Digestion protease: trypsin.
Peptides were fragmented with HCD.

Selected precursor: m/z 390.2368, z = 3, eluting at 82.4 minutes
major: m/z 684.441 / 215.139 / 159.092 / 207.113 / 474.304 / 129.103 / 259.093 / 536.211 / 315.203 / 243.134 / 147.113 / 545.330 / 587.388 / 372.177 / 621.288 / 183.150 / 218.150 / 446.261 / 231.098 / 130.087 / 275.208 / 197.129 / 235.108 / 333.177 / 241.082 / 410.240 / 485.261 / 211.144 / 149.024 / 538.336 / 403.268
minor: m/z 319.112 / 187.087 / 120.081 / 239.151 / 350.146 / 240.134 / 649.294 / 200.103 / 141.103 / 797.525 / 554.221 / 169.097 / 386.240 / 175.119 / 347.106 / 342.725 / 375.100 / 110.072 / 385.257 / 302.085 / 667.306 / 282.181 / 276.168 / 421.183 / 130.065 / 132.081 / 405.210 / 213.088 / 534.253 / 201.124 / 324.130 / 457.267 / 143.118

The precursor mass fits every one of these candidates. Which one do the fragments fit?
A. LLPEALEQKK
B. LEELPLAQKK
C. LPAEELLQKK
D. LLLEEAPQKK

(B)

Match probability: 99%
Fragment annotation: 129.103 -> y1-H2O; 130.087 -> y1-NH3; 147.113 -> y1; 215.139 -> a2; 243.134 -> b2; 275.208 -> y2; 282.181 -> int PLA; 342.725 -> y6^2+; 372.177 -> b3; 385.257 -> y3-H2O; 386.240 -> y3-NH3; 403.268 -> y3; 410.240 -> int PLAQ; 457.267 -> a4; 474.304 -> y4; 485.261 -> b4; 538.336 -> int PLAQK; 587.388 -> y5; 684.441 -> y6; 797.525 -> y7